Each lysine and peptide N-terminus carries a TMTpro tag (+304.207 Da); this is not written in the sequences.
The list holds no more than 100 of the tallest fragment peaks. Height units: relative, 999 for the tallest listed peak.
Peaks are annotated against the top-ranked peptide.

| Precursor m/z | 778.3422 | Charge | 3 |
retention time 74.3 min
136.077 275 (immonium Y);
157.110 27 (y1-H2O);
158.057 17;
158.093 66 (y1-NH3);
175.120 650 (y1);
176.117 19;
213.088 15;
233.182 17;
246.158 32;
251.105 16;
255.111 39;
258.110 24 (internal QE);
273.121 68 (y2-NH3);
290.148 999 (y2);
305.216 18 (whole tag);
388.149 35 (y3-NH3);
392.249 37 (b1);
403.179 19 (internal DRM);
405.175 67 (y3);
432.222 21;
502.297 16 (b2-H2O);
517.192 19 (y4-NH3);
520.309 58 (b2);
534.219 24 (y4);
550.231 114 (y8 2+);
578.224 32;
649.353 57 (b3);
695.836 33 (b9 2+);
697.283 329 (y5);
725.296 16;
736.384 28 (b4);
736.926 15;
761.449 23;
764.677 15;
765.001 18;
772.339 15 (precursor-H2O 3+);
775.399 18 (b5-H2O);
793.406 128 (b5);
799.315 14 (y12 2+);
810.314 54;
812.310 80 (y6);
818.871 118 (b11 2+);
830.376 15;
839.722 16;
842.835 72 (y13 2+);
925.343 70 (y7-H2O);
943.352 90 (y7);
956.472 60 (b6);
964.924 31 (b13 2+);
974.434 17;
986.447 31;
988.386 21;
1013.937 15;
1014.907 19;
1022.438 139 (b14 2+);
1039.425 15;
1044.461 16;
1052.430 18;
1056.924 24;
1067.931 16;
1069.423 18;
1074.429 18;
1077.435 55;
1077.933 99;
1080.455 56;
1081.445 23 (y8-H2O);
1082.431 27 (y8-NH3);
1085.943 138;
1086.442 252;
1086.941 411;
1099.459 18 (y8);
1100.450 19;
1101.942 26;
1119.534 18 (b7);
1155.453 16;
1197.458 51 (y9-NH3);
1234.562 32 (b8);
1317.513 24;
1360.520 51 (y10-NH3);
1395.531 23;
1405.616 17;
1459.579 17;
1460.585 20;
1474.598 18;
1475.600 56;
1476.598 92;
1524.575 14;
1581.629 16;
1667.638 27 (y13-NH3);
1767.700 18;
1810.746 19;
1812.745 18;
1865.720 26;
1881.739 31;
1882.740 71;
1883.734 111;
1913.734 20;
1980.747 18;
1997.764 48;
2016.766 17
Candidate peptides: {"SQESGYYDRMDYEDDR": 0.99}
Modifications: only the fixed ones
Molecular formula: C91[13C]7H142N24[15N]2O38S
Calculated monoisotopic mass: 2331.9875 Da
Mass error: +7.4 ppm
Intensity explained: 63%
Bonds covered: 15 of 15
Precursor neutral mass: 2332.005 Da
Stretches of unproven order: none

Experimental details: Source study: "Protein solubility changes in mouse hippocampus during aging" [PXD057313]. The sample is from Mus musculus. Proteins were proteolysed with trypsin. Spectra were recorded on Orbitrap Exploris 480 using HCD fragmentation.